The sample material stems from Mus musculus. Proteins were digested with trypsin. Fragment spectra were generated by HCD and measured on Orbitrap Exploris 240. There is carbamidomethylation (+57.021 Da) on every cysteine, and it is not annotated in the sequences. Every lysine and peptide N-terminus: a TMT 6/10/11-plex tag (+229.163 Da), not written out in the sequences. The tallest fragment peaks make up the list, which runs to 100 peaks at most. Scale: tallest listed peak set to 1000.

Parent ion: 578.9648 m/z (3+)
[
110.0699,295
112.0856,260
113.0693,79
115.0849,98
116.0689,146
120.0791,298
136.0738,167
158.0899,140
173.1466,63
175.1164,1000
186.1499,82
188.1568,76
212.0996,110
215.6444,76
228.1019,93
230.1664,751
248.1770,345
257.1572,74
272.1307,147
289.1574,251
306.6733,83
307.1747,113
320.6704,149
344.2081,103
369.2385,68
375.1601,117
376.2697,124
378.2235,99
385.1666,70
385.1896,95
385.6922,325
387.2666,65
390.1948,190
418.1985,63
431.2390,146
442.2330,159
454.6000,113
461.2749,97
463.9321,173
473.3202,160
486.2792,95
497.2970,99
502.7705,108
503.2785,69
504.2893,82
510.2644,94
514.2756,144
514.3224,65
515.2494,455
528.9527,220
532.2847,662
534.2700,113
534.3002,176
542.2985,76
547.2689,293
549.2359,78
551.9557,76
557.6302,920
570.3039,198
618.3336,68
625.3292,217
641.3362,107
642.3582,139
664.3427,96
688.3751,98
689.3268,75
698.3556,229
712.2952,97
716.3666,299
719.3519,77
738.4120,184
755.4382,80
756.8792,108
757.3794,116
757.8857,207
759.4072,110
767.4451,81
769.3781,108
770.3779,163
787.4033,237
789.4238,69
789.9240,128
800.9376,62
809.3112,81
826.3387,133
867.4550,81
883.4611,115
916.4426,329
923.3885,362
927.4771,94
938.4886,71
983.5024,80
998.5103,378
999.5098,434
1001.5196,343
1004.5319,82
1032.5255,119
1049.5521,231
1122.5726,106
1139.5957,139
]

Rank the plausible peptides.
NSTPSAELM[+15.9949]EVRR
Conf.: high, 99%

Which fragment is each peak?
y1 175.1164; precursor-CH4SO³⁺ 557.6302; cleaved tag 230.1664; b3 532.2847; b7 916.4426; b5 716.3666; immonium R-NH3 112.0856; b6 787.4033; b5-H2O 698.3556; b6-NH3 770.3779; b2 431.2390; b3-H2O 514.2756; y1-NH3 158.0899; y5-CH4SO 642.3582; y10-CH4SO 1139.5957; a6 759.4072; b1 344.2081; a5 688.3751; y8²⁺ 510.2644; a3 504.2893; y6-CH4SO 755.4382; y4-NH3 542.2985; y3²⁺ 215.6444; y5-NH3 689.3268; int(PSAE) 385.1666

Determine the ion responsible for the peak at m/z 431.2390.
m/z 431.2390, ion b2, the first 2 residues (NS), charge 1+.

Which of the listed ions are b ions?
b1, b2, b3, b5, b6 and b7.

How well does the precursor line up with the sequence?
Computed m/z 578.9717, giving -11.9 ppm error.